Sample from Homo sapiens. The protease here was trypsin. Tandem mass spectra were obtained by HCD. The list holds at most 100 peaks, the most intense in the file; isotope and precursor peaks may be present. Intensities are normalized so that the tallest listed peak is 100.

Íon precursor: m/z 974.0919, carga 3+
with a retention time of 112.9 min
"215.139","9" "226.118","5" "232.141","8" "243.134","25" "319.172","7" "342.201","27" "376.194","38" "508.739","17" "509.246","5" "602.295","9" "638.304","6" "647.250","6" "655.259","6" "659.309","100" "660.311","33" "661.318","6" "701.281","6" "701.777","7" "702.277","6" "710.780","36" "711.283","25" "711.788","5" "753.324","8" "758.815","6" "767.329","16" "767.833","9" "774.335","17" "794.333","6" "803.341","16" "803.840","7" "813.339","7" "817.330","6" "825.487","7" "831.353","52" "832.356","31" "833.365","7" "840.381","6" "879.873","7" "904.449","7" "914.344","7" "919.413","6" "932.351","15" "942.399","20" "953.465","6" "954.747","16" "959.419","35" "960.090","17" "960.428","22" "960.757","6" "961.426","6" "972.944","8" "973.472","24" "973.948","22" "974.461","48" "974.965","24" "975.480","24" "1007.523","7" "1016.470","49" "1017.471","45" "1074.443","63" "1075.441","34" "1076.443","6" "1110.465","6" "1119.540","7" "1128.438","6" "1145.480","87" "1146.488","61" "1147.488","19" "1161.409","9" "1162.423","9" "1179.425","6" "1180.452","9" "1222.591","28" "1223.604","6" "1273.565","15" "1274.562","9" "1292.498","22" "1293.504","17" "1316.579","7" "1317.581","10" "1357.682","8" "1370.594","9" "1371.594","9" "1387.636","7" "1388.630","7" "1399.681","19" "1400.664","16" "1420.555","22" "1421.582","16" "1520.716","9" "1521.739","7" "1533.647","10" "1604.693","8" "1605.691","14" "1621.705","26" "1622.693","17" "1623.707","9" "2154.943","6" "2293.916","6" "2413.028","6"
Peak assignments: 232.141 is y2 | 319.172 is y3 | 376.194 is y4 | 602.295 is y6 | 659.309 is y7 | 774.335 is y8 | 831.353 is y9 | 959.419 is y10 | 1074.443 is y11 | 1145.480 is y12 | 1316.579 is y13 | 1387.636 is y14 | 817.330 is b6 | 932.351 is b7 | 1179.425 is b9 | 1292.498 is b10 | 1420.555 is b11 | 710.780 is b11++ | 1533.647 is b12 | 767.329 is b12++ | 1604.693 is b13 | 813.339 is y9-H2O | 942.399 is y10-NH3 | 1128.438 is y12-NH3 | 1370.594 is y14-NH3 | 914.344 is b7-H2O | 1161.409 is b9-H2O | 701.777 is b11-H2O++ | 758.815 is b12-NH3++ | 794.333 is b13-NH3++ | 879.873 is b14-NH3++ | 660.311 is y7 isotope | 661.318 is y7 2nd isotope | 702.277 is b11-H2O++ isotope | 711.283 is b11++ isotope | 711.788 is b11++ 2nd isotope | 767.833 is b12++ isotope | 832.356 is y9 isotope | 833.365 is y9 2nd isotope | 960.428 is y10 isotope | 961.426 is y10 2nd isotope | 1075.441 is y11 isotope | 1076.443 is y11 2nd isotope | 1146.488 is y12 isotope | 1147.488 is y12 2nd isotope | 1162.423 is b9-H2O isotope | 1293.504 is b10 isotope | 1317.581 is y13 isotope | 1371.594 is y14-NH3 isotope | 1388.630 is y14 isotope | 1605.691 is b13 isotope
Peptide: EYQC[+57.0215]HVDSC[+57.0215]LQLAK[+43.0058]ADQGDGPEGSGR
Conf.: very high
Modifications: carbamidomethylation on C4, carbamidomethylation on C9 and carbamylation on K14; Calculated monoisotopic mass: 2919.2512 Da; Precursor mass error: +0.9 ppm; Bond coverage: 17 of 25; Protein: BRCA1-A complex subunit RAP80 (UIMC1, Q96RL1); Residues: 574-599; Neutral mass: 2919.254 Da; Residues whose order the peaks leave open: E1-V6, S8-C9, P21-E22, G25-R26